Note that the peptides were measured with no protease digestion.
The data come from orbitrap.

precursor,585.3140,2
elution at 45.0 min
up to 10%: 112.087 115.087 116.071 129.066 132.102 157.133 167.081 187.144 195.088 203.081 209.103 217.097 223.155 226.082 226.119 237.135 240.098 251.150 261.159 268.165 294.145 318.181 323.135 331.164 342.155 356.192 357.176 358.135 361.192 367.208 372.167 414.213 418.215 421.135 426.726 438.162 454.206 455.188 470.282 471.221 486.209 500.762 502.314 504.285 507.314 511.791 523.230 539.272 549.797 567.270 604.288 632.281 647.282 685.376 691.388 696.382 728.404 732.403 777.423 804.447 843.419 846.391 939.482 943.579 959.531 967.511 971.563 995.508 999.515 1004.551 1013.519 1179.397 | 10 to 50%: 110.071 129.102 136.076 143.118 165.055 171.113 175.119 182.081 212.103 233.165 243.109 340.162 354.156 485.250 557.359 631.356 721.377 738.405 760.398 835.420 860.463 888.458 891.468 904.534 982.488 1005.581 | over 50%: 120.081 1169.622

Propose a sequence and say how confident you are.
AVFNPRFYR
Certainty: 99%

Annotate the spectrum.
112.087  imm. R-NH3
120.081  imm. F
136.076  imm. Y
143.118  a2
171.113  b2
175.119  y1
318.181  b3
361.192  y5-NH3^2
414.213  b4-H2O
418.215  y6-NH3^2
426.726  y6^2
485.250  y3
549.797  y8^2
685.376  b6
721.377  y5-NH3
738.405  y5
835.420  y6-NH3
967.511  a8
982.488  y7-NH3
995.508  b8
999.515  y7
1169.622  precursor
Likely co-fragmented peptide: RVFVEEQVY/2 at m/z 584.80, with y1 182.081, b4 502.314, b5 631.356, b6 760.398, b7 888.458